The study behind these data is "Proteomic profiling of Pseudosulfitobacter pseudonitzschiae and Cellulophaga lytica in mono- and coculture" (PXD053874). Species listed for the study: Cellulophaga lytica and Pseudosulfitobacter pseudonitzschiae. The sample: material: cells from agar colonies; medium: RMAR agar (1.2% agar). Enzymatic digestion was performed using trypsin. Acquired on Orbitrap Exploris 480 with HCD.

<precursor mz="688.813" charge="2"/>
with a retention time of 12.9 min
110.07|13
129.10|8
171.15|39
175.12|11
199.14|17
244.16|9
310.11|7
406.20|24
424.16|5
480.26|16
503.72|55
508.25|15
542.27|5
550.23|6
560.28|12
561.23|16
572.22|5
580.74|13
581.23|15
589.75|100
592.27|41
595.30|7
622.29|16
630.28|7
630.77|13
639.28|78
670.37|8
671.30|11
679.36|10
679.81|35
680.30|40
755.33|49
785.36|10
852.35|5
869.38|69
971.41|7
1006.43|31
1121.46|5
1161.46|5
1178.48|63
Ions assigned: y1 +R = 175.12, y4 +GSS = 406.20, y6 +GE = 592.27, y7 +Y = 755.33, y8 +N = 869.38, y9 +H = 1006.43, y9 2+ = 503.72, y10 +D = 1121.46, y10 2+ = 561.23, y11 +G = 1178.48, y11 2+ = 589.75, y12 2+ +V = 639.28, b2 +VV = 199.14, b5 +GDH = 508.25, b6 +N = 622.29, b7 +Y = 785.36, y8-NH3 = 852.35, y11-NH3 = 1161.46, y11-H2O 2+ = 580.74, y11-NH3 2+ = 581.23, y12-NH3 2+ = 630.77, a2 = 171.15, a5 = 480.26, prec-H2O 2+ = 679.81, prec-NH3 2+ = 680.30, int(GDH) = 310.11, int(GDHN) = 424.16, H immonium = 110.07
Sequence: VVGDHNYGEGSSR
Conf.: 0.99
Could also be: n/a
Mods: none
Elemental formula: C56H85N19O22
Calculated mass: 1375.6117 Da
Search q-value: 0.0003
Precursor neutral mass: 1375.611 Da
Specificity: one end was not made by the enzyme
Residues whose order the peaks leave open: G8-E9, G10-S12